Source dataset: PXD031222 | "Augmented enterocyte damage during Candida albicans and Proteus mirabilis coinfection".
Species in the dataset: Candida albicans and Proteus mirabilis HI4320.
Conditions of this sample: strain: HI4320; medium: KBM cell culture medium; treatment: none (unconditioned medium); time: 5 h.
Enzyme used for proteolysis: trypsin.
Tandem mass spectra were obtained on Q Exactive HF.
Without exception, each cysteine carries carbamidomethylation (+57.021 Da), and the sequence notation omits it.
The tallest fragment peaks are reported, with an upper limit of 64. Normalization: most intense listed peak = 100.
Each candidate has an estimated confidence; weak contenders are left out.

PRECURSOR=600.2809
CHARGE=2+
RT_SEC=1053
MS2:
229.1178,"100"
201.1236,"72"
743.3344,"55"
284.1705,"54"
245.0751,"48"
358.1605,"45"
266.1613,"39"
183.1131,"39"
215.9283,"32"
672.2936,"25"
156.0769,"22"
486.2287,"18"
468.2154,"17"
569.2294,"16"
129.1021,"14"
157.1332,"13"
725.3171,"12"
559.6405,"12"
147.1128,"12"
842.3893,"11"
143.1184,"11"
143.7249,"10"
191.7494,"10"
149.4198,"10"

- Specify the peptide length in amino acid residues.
  11 residues in total.

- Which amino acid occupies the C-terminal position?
  K = lysine.

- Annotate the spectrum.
  147.1128: y1 +K
284.1705: y2 +H
486.2287: y4 +SD
672.2936: y6 +AD
743.3344: y7 +A
842.3893: y8 +V
229.1178: b2 +LD
358.1605: b3 +E
129.1021: y1-H2O
266.1613: y2-H2O
468.2154: y4-H2O
725.3171: y7-H2O
201.1236: a2
245.0751: int(DE)

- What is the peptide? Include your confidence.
  LDEVAADSDHK, 99%